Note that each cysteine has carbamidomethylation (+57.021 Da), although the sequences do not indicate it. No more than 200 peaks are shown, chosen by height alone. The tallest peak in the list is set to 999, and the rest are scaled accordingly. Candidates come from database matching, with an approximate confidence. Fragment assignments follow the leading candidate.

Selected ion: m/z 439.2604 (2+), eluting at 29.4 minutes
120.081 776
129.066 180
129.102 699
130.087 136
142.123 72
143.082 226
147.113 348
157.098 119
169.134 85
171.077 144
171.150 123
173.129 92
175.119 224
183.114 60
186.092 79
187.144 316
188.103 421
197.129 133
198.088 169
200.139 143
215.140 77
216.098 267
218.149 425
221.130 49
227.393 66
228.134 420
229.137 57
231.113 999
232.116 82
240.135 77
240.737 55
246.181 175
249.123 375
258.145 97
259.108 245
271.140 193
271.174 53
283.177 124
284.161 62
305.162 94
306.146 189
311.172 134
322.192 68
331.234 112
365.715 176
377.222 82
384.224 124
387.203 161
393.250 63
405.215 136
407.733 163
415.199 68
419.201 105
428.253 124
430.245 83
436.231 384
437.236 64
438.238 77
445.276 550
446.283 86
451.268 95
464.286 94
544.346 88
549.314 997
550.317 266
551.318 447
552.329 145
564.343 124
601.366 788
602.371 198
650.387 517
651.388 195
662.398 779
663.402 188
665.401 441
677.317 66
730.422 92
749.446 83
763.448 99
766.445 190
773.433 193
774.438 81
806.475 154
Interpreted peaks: 147.113 -> y1, 246.181 -> y2, 393.250 -> y3, 464.286 -> y4, 551.318 -> y5, 650.387 -> y6, 806.475 -> y8, 129.066 -> b2, 228.134 -> b3, 129.102 -> y1-H2O, 130.087 -> y1-NH3, 200.139 -> a3, 240.135 -> internal VSA-H2O, 258.145 -> internal VSA, 306.146 -> internal SAF, 405.215 -> internal VSAF, 120.081 -> F immonium, 229.137 -> b3 13C, 651.388 -> y6 13C
Proposed sequence: AGVVSAFVK [99%]
Modifications: none | Precursor error: -0.7 ppm | Matched intensity: 28% | Bonds covered: 8 of 8 | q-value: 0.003 | Neutral mass: 876.506 Da | Cleavage: one end was not made by the enzyme

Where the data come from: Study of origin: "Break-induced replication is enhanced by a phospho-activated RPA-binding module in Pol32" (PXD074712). Organisms in this study: Escherichia coli and Saccharomyces cerevisiae. The sample: material: recombinant Trx-Pol32 RBM (aa 248-264) fusion protein expressed in E. coli; treatment: in vitro kinase reaction with TAP-tagged Cdc5. Digested with trypsin. Measured on Orbitrap Exploris 480 (HCD).